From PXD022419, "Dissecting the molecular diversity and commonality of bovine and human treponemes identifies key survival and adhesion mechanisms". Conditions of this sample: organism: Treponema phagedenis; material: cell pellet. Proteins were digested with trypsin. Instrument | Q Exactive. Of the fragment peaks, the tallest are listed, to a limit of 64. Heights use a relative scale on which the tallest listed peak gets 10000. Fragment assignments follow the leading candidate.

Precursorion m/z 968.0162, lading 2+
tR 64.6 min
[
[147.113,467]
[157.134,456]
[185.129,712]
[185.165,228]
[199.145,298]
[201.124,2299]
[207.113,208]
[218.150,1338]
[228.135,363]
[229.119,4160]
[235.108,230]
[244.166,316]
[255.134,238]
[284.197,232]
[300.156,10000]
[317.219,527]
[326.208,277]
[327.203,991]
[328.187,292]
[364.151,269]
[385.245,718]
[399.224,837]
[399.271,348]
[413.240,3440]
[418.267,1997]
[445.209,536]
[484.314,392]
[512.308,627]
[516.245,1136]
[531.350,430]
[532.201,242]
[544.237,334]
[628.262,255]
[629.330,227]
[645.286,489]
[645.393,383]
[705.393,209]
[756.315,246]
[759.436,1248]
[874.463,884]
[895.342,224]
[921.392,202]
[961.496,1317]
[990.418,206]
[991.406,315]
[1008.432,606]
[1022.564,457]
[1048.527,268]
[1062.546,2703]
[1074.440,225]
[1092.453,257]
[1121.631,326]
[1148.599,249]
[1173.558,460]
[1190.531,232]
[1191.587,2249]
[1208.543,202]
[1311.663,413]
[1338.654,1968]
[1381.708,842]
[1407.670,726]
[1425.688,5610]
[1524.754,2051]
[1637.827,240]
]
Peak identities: y1 at 147.113; y2 at 244.166; y6 at 705.393; y9 at 1048.527; y12 at 1381.708; b2 at 199.145; b3 at 327.203
Hits:
- VVQVQAYVDDIGYQLPK - strong
Elemental formula: C89H139N21O27; Monoisotopic mass: 1934.0149 Da; Share of listed intensity explained: 6%; Bond coverage: 7 of 16; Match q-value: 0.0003; Source protein: ABC transporter, solute-binding protein (FUT82_03370, A0A0B7GUR3); Protein positions: 45-61; Measured neutral mass: 1934.018 Da; Order not fixed by the main ion series: V4-Q5, A6-V8, D9-I11, G12-L15
Probable co-eluting peptide: DIALVSFETSDNNITVAK/2 at m/z 969.00, with y2 at 218.150; b2 at 229.119; b3 at 300.156; y3 at 317.219; b4 at 413.240; y4 at 418.267; b5 at 512.308; y5 at 531.350; y6 at 645.393; y7 at 759.436; y8 at 874.463; y9 at 961.496; y10 at 1062.546; y11 at 1191.587; y12 at 1338.654; y13 at 1425.688; y14 at 1524.754